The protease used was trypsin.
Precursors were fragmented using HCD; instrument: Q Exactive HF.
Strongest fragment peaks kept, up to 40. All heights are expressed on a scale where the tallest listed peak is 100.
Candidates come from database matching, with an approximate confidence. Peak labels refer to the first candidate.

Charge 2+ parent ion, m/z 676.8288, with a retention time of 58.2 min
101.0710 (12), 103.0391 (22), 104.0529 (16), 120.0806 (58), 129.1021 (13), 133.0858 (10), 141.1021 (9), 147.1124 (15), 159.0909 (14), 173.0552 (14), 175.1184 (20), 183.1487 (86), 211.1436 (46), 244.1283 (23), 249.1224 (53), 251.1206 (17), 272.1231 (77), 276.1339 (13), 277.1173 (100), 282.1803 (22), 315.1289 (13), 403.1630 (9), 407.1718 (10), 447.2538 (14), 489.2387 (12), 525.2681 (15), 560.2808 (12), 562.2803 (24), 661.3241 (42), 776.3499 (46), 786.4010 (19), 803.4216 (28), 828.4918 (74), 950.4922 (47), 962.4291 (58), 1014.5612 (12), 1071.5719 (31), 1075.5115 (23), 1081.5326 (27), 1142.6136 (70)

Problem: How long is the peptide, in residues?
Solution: 12 residues.

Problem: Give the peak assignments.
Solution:
imm(Q)	101.0710
imm(M)	104.0529
imm(F)	120.0806
y1-H2O	129.1021
y1	147.1124
b2	173.0552
a3	244.1283
b3	272.1231
internal-DQA	315.1289
b4	403.1630
internal-MFQ	407.1718
y4	447.2538
y5	562.2803
y7-NH3	786.4010
y7	803.4216
y8	950.4922
y9	1081.5326

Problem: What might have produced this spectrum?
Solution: DGVMFQIDQATK [confident, 99%]

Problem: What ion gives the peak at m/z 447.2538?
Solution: For m/z 447.2538, the assignment is y4: the last 4 residues (QATK), charge 1+.

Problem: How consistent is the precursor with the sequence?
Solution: Theoretical m/z 676.8294; mass error -0.9 ppm.

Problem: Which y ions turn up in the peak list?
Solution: y1, y4, y5, y7, y8 and y9.

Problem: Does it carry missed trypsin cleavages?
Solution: No missed sites.